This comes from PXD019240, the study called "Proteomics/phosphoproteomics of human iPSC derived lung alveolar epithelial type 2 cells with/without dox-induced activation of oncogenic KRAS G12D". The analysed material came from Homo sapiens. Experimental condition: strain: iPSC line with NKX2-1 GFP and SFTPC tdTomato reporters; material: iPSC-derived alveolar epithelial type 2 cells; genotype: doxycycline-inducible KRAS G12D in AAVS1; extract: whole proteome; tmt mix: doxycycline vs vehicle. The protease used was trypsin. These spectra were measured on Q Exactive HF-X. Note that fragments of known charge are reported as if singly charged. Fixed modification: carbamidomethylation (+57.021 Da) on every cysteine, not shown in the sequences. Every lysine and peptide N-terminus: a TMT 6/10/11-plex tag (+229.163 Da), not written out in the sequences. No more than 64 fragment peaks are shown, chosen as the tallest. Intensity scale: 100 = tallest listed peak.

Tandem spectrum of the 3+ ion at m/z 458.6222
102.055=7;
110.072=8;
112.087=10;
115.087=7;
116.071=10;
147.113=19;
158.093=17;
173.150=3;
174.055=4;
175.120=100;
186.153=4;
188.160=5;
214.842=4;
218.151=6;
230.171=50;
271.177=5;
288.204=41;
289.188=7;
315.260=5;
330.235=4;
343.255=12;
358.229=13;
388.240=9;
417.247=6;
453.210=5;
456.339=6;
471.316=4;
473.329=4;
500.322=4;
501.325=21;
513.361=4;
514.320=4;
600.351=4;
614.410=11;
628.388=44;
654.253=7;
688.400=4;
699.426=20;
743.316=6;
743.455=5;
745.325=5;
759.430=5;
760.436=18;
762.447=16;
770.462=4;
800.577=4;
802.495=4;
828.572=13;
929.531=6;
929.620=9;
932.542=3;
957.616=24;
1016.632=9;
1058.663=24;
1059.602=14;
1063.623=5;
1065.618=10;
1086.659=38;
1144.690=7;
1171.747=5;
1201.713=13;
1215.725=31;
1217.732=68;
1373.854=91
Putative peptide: QLKEELR
P(correct): 0.99
Other candidates: none
PTMs: only the fixed ones
Explained intensity: 50%
Organism: Homo sapiens
Measured neutral mass: 1372.845 Da
Order not fixed by the main ion series: none
What each peak is:
ion	m/z
imm(E)	102.055
imm(R-17)	112.087
y1-17	158.093
y1	175.120
tag ion	230.171
y2-17	271.177
y2	288.204
a1	330.235
b1	358.229
y3	417.247
b2	471.316
a3	800.577
b3	828.572
a4	929.620
b4	957.616
y6	1016.632
a5	1058.663
b5	1086.659
parent	1373.854